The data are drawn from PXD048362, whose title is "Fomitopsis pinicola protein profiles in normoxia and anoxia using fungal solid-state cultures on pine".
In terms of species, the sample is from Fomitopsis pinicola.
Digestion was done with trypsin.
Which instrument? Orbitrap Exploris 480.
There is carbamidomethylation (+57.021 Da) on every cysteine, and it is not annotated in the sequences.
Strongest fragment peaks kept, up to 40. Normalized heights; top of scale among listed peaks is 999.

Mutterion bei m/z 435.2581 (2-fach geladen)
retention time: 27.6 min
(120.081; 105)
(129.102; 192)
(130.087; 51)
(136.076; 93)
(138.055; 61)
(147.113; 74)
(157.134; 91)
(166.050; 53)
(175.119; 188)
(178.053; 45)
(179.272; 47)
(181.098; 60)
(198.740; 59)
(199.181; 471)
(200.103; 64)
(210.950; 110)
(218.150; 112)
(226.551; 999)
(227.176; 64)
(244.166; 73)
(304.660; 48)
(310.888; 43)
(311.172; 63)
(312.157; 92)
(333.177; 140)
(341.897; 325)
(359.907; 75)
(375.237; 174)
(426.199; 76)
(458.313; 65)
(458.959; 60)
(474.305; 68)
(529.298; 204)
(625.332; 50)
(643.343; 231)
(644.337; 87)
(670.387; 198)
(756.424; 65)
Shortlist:
1. IINPVDAK | near certain
Modified residues: none | Formula: C39H68N10O12 | Calculated mass: 868.5018 Da | Error: -0.2 ppm | Intensity explained: 37% | Cleavages seen: 6 of 7 | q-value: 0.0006 | From protein: Pre-mRNA-splicing factor RSE1 (FOMPIDRAFT_95487, S8EML1) | Residues the ladder does not order: P4-V5
Assigned peaks: y1-H2O at 129.102; y1-NH3 at 130.087; y1 at 147.113; a2 at 199.181; y2 at 218.150; b2 at 227.176; NPV internal at 311.172; PVD internal at 312.157; y3 at 333.177; NPVD internal at 426.199; y5 at 529.298; y6-H2O at 625.332; y6 at 643.343; y7 at 756.424